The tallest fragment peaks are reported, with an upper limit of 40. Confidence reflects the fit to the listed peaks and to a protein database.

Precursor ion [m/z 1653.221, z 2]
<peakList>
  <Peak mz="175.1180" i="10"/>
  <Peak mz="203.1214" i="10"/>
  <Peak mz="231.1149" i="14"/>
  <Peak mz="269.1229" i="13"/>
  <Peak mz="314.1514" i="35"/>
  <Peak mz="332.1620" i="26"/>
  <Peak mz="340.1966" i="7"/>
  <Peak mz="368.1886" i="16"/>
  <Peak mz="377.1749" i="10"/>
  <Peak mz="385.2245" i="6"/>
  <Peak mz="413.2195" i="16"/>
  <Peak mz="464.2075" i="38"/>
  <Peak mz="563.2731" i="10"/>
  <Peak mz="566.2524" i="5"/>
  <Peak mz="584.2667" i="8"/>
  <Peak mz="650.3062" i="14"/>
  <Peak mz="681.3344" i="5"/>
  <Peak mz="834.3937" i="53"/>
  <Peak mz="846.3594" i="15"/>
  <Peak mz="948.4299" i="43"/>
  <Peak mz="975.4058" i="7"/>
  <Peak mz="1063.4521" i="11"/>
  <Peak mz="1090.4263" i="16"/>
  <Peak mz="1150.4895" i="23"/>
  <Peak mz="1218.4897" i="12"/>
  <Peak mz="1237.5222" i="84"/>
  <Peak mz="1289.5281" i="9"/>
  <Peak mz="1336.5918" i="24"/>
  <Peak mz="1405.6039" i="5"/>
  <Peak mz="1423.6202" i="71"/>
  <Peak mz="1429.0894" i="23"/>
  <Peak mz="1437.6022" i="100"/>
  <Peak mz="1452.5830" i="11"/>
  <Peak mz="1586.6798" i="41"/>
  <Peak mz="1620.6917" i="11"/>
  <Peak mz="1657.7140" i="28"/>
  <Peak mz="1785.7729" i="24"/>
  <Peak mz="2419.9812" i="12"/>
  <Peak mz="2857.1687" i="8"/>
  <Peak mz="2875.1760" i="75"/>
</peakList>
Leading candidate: VMTVPGNVSEFDEDQAYSVSSDNPSSVSSDR (0.99)
Modified residues: none | Matched intensity: 77% | Bond coverage: 18 of 30 | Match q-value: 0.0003 | Protein's organism: Arabidopsis thaliana
Interpreted peaks:
mz,ion
175.12,y1
203.12,a2
231.11,b2
269.12,int. PGN
314.15,b3-18
332.16,b3
368.19,int. VPGN
377.17,y3
413.22,b4-18
464.21,y4
563.27,y5
584.27,int. PGNVSE
650.31,y6
681.33,b7-18
834.39,y8
948.43,y9
1063.45,y10
1150.49,y11
1237.52,y12
1336.59,y13
1423.62,y14
1429.09,y27-18^2
1586.68,y15
1657.71,y16
1785.77,y17
2857.17,y27-18
2875.18,y27

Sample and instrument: The biological material was derived from Arabidopsis thaliana. The digestion used trypsin.